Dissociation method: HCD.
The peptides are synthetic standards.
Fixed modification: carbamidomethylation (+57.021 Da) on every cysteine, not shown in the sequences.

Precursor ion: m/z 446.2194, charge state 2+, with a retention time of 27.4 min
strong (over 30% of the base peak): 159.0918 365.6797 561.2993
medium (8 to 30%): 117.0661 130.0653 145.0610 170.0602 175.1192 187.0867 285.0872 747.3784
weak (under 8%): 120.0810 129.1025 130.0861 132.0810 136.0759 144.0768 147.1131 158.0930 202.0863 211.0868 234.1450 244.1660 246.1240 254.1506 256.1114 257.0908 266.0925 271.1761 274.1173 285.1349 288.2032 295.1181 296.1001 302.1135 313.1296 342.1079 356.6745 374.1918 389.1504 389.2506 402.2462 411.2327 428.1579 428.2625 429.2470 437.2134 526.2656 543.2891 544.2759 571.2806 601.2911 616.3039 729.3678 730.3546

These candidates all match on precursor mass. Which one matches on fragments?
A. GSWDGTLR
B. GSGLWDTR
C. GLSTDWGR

A

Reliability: almost certain, 99%
Identified fragments: 561.30 (y5); 159.09 (immonium W); 365.68 (y6-NH3 2+); 747.38 (y6); 175.12 (y1); 117.07 (a2); 145.06 (b2); 246.12 (int SW-CO); 543.29 (y5-H2O); 313.13 (b3-H2O); 302.11 (int WD); 389.25 (y3); 288.20 (y2); 274.12 (int SW); 271.18 (y2-NH3); 544.28 (y5-NH3); 428.26 (y4-H2O); 730.35 (y6-NH3); 429.25 (y4-NH3); 437.21 (parent-H2O 2+); 158.09 (y1-NH3); 729.37 (y6-H2O); 374.19 (y6 2+); 428.16 (b4-H2O)